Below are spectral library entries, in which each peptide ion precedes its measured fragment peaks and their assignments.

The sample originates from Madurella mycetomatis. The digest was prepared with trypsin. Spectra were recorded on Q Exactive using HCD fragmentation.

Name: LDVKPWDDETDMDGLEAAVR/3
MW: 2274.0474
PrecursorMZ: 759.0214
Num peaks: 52
147.113 79
157.133 70
159.092 95 imm(W)
171.113 146 int. GL
173.128 83
175.119 380 y1
183.112 93
183.150 114
187.143 78
201.087 100 int. EA
201.123 200 a2
211.143 81
215.139 137 int. LE-CO
217.081 74 int. TD
226.157 99 int. KP
228.171 98 int. VK
229.119 296 b2
242.149 70 int. AAV
243.134 103 int. LE
244.093 141
246.184 83
247.108 101
261.868 76
264.132 127
274.189 93 y2
284.139 127 int. PW
301.116 227
314.173 112 int. LEA
319.321 83
328.188 111 b3
342.156 90
345.223 135 y3
387.038 110
399.166 155 int. PWD
416.264 431 y4
427.268 86
441.209 104
462.015 109
514.189 176 int. PWDD
545.300 613 y5
563.162 92
690.236 115
715.411 999 y7
721.356 148
830.437 642 y8
859.311 229
958.736 125
961.473 365 y9
1076.496 255 y10
1077.514 155
1192.009 161
2084.337 139
Confidence: very strong, 99%

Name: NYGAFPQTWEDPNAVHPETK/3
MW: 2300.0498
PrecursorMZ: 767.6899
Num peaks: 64
143.118 155
146.060 296
159.091 272 imm(W)
170.056 108
175.119 123
188.071 119
191.081 103
198.124 114 int. PQ-CO
211.107 235
212.102 195 int. PN
221.092 135 int. YG
226.118 579 int. PQ
227.102 110 int. PE
228.134 401
230.113 110 int. QT
233.092 296
235.119 122 int. HP
248.160 338 y2
249.108 124
250.118 861 a2
258.108 99
261.087 281 b2-NH3
278.113 647 b2
283.140 233 int. PNA
288.134 133 int. TW
292.129 126 int. YGA
309.156 114 int. PQT-H2O
318.108 188 b3-NH3
327.167 353 int. PQT
333.188 126
335.135 528 b3
346.152 157
357.177 95
359.192 129 y3-H2O
382.208 145 y7-H2O²⁺
398.171 98
406.168 158 b4
474.256 999 y4
491.273 96
519.268 379 int. PNAVH
533.305 192
593.305 293 y5-H2O
604.340 190
611.318 336 y5
717.425 135
739.302 96
757.312 161 int. PQTWED
804.458 188
891.491 575
895.449 107 y8
992.516 766 y9
1006.516 785
1053.562 98
1107.553 170 y10
1108.540 94
1119.593 147
1176.623 493
1236.576 147 y11
1237.594 110
1287.660 194
1305.664 627
1422.650 96 y12
1423.670 105
1523.725 147 y13
Confidence: very strong, 99%

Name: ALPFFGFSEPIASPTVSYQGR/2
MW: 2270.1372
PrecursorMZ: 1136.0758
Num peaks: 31
168.035 78
193.067 95
198.438 80
217.133 327 int. PF-CO
226.125 103
245.128 354 int. PF
279.934 123
279.963 98
282.180 143 b3
302.466 107
392.197 172 int. PFF
461.240 230
463.237 115
495.239 116
523.268 141 y4
568.295 185
596.285 118 int. PFFGF
610.294 234 y5
838.634 145
855.375 142
907.462 300 y8
994.498 291 y9
1057.535 155
1065.532 196 y10
1275.667 999 y12
1404.716 196 y13
1426.906 154
1491.738 334 y14
1585.850 160
1695.849 309 y16
1697.835 211
Confidence: very strong, 99%